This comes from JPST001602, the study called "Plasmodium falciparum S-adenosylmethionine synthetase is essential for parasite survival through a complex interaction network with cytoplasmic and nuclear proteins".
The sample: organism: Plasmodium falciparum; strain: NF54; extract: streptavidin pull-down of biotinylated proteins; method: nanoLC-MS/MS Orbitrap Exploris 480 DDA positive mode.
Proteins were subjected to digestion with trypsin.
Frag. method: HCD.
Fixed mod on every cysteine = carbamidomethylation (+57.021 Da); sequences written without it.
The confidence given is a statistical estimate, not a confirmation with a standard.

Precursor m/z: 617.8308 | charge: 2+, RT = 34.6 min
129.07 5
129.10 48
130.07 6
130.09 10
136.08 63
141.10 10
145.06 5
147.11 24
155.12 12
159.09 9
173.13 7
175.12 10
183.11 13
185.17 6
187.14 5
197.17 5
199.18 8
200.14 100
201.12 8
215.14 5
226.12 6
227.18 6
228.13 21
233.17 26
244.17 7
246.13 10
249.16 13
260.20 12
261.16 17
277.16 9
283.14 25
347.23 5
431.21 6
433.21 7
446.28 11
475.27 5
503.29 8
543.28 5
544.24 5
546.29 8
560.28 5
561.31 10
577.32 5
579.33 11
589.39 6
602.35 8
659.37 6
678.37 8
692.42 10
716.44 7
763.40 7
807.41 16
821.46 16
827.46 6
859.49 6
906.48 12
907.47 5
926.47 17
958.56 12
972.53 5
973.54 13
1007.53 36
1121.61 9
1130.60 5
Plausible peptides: {"NITVETMWLK": 0.99}
Modified residues: none | Molecular formula: C56H91N13O16S | Calculated monoisotopic mass: 1233.6427 Da | Share of listed intensity explained: 39% | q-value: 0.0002 | Measured neutral mass: 1233.647 Da
Ions assigned:
  147.11 y1 +K
  260.20 y2 +L
  446.28 y3 +W
  577.32 y4 +M
  678.37 y5 +T
  807.41 y6 +E
  906.48 y7 +V
  1007.53 y8 +T
  228.13 b2 +NI
  129.10 y1-H2O
  130.09 y1-NH3
  200.14 a2
  431.21 int. MWL
  159.09 imm. W